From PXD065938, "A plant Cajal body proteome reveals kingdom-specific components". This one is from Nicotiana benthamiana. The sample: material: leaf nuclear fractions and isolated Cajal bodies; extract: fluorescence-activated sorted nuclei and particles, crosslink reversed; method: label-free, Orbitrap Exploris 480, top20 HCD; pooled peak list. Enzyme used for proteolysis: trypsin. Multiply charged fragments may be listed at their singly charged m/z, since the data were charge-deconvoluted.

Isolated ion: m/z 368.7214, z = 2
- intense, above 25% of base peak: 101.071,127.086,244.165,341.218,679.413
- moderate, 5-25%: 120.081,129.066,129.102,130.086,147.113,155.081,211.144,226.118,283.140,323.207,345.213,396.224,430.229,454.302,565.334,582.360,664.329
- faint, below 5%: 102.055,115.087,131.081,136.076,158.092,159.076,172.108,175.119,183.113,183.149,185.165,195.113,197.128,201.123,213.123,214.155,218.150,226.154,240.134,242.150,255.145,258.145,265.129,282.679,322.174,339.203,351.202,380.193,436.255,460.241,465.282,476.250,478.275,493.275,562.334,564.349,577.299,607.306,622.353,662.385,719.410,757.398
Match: GPQLPPK
Estimated confidence: probable
Elemental formula: C34H57N9O9 | Share of listed intensity explained: 77% | Bonds covered: 6 of 6 | Measured neutral mass: 735.428 Da | Residues whose order the peaks leave open: none
What each peak is: {"y3": 341.218, "a2": 127.086, "immonium Q": 101.071, "y6": 679.413, "y2": 244.165, "b2": 155.081, "y4": 454.302, "y5-NH3": 565.334, "b3": 283.140, "y5": 582.360, "y1": 147.113, "y1-H2O": 129.102, "b4": 396.224, "internal-PQ": 226.118, "internal-LP": 211.144, "y1-NH3": 130.086, "y3-H2O": 323.207, "y6-NH3": 662.385, "internal-PQL": 339.203, "b5": 493.275, "y2-H2O": 226.154, "internal-LP-CO": 183.149, "a5": 465.282, "internal-PP": 195.113, "a3": 255.145, "b5-NH3": 476.250, "b3-H2O": 265.129, "internal-QL-CO": 214.155, "internal-PQLP": 436.255, "internal-QL": 242.150}